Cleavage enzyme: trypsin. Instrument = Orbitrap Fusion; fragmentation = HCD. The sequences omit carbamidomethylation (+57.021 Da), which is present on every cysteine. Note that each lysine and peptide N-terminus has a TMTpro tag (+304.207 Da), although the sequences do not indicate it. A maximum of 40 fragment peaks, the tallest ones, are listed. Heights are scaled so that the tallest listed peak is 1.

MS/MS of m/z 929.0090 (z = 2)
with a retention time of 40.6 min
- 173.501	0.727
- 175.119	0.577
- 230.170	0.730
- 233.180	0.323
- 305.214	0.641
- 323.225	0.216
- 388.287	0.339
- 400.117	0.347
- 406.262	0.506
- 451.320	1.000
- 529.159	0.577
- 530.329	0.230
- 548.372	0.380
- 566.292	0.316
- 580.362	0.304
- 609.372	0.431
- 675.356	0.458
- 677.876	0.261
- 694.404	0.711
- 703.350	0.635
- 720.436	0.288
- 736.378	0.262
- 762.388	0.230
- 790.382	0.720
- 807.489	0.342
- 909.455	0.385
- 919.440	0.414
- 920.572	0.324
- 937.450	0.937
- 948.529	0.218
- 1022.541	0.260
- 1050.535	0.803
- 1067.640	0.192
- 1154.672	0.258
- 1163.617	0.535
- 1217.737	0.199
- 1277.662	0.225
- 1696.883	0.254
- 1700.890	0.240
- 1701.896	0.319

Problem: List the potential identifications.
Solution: {"TCHSFIINEK": 0.99}

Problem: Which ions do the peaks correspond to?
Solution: 451.320 (y_1 +K), 580.362 (y_2 +E), 694.404 (y_3 +N), 807.489 (y_4 +I), 920.572 (y_5 +I), 1067.640 (y_6 +F), 1154.672 (y_7 +S), 406.262 (b_1 +T), 566.292 (b_2 +C), 703.350 (b_3 +H), 790.382 (b_4 +S), 937.450 (b_5 +F), 1050.535 (b_6 +I), 1163.617 (b_7 +I), 1277.662 (b_8 +N), 919.440 (b_5-H2O), 675.356 (a_3), 762.388 (a_4), 909.455 (a_5), 1022.541 (a_6), 305.214 (whole tag)

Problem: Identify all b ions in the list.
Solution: b1, b2, b3, b4, b5, b6, b7 and b8.

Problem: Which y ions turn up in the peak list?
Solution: y1, y2, y3, y4, y5, y6 and y7.